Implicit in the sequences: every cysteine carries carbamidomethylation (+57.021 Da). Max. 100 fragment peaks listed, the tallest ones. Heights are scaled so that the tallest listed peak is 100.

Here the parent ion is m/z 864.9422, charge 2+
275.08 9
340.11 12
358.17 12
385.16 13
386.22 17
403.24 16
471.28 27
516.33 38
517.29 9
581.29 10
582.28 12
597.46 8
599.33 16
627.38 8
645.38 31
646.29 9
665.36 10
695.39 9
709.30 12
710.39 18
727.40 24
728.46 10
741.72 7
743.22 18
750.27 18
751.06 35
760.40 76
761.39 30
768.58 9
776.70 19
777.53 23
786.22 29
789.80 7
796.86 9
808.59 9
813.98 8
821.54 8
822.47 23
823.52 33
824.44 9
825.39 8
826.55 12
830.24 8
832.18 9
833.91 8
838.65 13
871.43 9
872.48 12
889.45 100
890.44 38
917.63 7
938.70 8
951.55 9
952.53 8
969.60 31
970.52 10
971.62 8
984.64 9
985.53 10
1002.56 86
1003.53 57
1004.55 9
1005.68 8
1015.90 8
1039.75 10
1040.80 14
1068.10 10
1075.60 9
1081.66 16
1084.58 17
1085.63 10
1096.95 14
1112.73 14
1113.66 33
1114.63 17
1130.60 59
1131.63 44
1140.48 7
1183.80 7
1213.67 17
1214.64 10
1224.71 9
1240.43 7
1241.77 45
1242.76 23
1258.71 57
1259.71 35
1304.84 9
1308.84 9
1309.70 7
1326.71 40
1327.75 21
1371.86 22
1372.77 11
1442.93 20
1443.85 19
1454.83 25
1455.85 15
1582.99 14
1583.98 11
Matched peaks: 889.45 = y7, 1002.56 = y8, 760.40 = y6, 1130.60 = y9, 1003.53 = y8 isotope, 1258.71 = y10, 1131.63 = y9 isotope, 1326.71 = b12, 890.44 = y7 isotope, 516.33 = y4, 1259.71 = y10 isotope, 645.38 = y5, 969.60 = b9, 761.39 = y6 isotope, 786.22 = y13++, 471.28 = b5, 1454.83 = b13, 727.40 = b7, 822.47 = b8-H2O, 1371.86 = y11, 1327.75 = b12 isotope, 1442.93 = y12, 1443.85 = y12 isotope, 710.39 = b7-NH3, 386.22 = y3-NH3, 1213.67 = b11, 1084.58 = b10, 599.33 = b6, 403.24 = y3, 1455.85 = b13 isotope, 385.16 = y3-H2O, 358.17 = b4, 709.30 = b7-H2O, 582.28 = b6-NH3, 340.11 = b4-H2O, 1372.77 = y11 isotope, 1214.64 = b11 isotope, 728.46 = b7 isotope, 1085.63 = b10 isotope, 970.52 = b9 isotope, 581.29 = b6-H2O, 985.53 = y8-NH3, 871.43 = y7-H2O, 951.55 = b9-H2O, 517.29 = y4 isotope, 646.29 = y5 isotope, 275.08 = y2, 821.54 = y14++, 627.38 = y5-H2O
Proposed peptides: {"SAQALQQLEDELQQK": "99%"}
Modifications: none | Elemental formula: C72H121N21O28 | Theoretical neutral mass: 1727.8690 Da | Share of listed intensity explained: 66% | Backbone bonds with an ion: 13 of 14 | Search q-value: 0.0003 | From protein: Golgin B1 (Golgb1, G3V6A8) | Residues: 415-429 | Precursor neutral mass: 1727.870 Da

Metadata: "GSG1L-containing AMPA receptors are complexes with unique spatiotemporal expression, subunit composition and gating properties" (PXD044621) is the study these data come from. Sample species: Rattus norvegicus. The protease used was trypsin. Measurements were performed with LTQ Orbitrap Elite as the instrument. Fragment masses are of low resolution, good to about 0.5 m/z.